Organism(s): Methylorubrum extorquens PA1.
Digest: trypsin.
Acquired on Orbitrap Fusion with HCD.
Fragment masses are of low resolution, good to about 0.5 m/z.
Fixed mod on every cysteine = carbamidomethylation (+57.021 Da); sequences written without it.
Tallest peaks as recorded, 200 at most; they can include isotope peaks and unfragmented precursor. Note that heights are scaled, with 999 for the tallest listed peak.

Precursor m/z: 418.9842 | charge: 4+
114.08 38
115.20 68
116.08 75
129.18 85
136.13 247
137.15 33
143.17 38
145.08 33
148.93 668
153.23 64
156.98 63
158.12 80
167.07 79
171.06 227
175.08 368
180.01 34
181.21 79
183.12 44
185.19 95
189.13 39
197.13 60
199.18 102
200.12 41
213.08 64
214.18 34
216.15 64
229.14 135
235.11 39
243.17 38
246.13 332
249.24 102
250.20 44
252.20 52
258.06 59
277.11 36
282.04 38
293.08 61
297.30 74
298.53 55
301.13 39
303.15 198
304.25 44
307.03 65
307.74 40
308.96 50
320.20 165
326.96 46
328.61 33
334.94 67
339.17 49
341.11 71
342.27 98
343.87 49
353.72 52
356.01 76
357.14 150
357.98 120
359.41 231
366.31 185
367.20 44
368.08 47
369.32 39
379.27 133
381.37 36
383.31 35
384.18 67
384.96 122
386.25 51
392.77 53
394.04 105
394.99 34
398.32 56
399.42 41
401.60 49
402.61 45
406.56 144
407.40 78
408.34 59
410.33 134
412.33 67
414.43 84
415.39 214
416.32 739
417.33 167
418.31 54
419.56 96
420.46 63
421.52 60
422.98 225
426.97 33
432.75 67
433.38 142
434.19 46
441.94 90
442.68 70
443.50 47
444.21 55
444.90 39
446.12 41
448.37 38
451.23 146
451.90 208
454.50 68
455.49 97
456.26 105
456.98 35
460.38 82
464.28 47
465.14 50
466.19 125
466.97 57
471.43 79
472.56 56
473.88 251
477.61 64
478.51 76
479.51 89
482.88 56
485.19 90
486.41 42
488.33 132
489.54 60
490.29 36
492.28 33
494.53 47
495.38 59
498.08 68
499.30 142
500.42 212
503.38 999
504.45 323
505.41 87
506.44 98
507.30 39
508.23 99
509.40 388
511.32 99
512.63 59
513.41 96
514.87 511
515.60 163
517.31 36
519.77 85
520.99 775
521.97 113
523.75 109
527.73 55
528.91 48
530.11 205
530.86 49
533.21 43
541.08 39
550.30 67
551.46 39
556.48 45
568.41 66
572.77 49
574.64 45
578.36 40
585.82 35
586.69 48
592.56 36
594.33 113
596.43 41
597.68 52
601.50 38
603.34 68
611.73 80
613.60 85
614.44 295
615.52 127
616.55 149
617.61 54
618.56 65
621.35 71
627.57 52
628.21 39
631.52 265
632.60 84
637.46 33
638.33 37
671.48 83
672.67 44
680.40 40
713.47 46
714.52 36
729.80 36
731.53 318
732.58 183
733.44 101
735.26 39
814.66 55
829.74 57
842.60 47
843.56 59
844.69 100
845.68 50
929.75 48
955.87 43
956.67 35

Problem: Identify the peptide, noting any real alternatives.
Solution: IYRPAKDPTQSGLAR
Est. probability: 0.99

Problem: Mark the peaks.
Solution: 136.13 Y immonium, 158.12 y1-NH3, 175.08 y1, 246.13 y2, 249.24 a2, 359.41 y3, 415.39 y8++ or b3-H2O, 416.32 y4, 417.33 y4 13C, 422.98 b7++, 433.38 b3, 434.19 b3 13C, 503.38 y5, 504.45 y5 13C, 520.99 y14+++, 601.50 b5, 631.52 y6, 632.60 y6 13C

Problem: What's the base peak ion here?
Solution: The peak at m/z 503.38 is the ion y5, which here means the last 5 residues (SGLAR), charge 1+.

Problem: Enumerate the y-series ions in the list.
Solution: y1, y2, y3, y4, y5, y6 and y14.

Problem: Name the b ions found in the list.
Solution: b3, b5 and b7.